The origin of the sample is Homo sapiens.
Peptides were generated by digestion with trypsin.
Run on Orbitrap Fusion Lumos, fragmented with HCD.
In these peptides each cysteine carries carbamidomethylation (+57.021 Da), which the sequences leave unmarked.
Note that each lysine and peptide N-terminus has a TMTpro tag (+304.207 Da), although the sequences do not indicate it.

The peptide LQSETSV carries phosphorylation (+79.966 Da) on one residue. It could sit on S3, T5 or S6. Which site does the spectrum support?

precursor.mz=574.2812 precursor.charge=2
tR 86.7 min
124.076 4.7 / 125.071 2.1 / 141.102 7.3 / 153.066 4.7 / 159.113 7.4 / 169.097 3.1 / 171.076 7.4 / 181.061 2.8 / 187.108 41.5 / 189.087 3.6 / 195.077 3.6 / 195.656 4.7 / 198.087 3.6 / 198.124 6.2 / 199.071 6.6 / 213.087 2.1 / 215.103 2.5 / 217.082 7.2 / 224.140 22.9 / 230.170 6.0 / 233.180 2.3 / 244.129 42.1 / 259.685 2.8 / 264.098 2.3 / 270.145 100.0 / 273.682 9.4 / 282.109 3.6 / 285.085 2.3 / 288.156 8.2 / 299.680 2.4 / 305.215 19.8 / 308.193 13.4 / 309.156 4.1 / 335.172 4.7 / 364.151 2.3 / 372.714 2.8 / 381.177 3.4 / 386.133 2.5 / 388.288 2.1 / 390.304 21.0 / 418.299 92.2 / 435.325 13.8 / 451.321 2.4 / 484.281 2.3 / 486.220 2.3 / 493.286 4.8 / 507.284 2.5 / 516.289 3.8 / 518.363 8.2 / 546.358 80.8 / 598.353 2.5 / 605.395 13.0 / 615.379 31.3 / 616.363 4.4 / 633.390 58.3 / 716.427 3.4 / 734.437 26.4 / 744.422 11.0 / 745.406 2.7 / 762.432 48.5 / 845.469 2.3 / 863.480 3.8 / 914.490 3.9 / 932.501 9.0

The modified site is S6, giving LQSETS(+79.97)V. Compatible with y2 at 285.085 and b5 at 863.480: S6. Not compatible: T5. Agreement with b3 at 633.390, b4 at 762.432 and b5 at 863.480 is found for S6 but not for S3.

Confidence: 99%
Fragment assignments: y2 at 285.085, y3 at 386.133, b1 at 418.299, b2 at 546.358, b3 at 633.390, b4 at 762.432, b5 at 863.480, y2-H3PO4 at 187.108, y3-H3PO4 at 288.156, b3-H2O at 615.379, b3-NH3 at 616.363, b4-H2O at 744.422, b4-NH3 at 745.406, b5-H2O at 845.469, b6-H3PO4 at 932.501, a1 at 390.304, a2 at 518.363, a3 at 605.395, a4 at 734.437, internal SE-CO at 189.087, internal SE-H2O at 199.071, internal SE at 217.082, whole tag at 305.215